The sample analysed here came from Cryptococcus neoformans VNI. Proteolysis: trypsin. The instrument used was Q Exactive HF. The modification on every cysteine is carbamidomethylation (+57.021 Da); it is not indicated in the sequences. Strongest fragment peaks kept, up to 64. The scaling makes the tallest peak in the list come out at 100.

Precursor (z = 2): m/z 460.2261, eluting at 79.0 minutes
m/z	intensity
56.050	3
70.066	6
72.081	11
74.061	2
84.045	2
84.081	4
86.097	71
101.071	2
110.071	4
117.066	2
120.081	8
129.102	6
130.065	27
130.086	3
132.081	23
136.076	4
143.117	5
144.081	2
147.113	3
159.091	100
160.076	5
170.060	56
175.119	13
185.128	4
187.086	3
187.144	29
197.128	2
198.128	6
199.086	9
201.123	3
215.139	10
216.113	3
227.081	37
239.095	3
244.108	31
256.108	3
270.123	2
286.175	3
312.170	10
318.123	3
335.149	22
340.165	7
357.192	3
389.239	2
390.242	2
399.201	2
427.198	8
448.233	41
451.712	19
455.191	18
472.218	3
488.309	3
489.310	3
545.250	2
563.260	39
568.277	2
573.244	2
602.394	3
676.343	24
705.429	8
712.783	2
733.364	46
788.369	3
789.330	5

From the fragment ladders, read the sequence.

The precursor sits at m/z 460.2261 with charge 2+, so the neutral mass is 918.438 Da.

From a start of water plus a proton (19.018), the y ions read from the C-terminal end:
y1 175.119: +156.101 = R
y2 335.149: +160.030 = C(+57.02)
y3 448.233: +113.084 = L/I
y4 563.260: +115.027 = D
y5 676.343: +113.083 = L/I
y6 733.364: +57.021 = G
Going from the last y ion to the whole peptide (MH+): 186.08 = W

b series from the N-terminal end, starting value H+ (1.007):
b2 244.108: +243.101 = perhaps D + Q, or E + N, or G + W (order unknown)
b3 357.192: +113.084 = L/I
b4 472.218: +115.026 = D
Last b -> MH+ - H2O (whole peptide): 429.22 = a stretch of undetermined residues

The match is the peptide WGLDLCR. Its calculated mass is 918.438 Da. The steps do not tell L from I, so the letters chosen there are not shown by the ladders.

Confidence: firm
Annotated peaks:
86.097 immonium L/I
159.091 immonium W
175.119 y1
216.113 a2
244.108 b2
318.123 y2-NH3
335.149 y2
357.192 b3
448.233 y3
451.712 p-NH3++
472.218 b4
545.250 y4-H2O
563.260 y4
676.343 y5
733.364 y6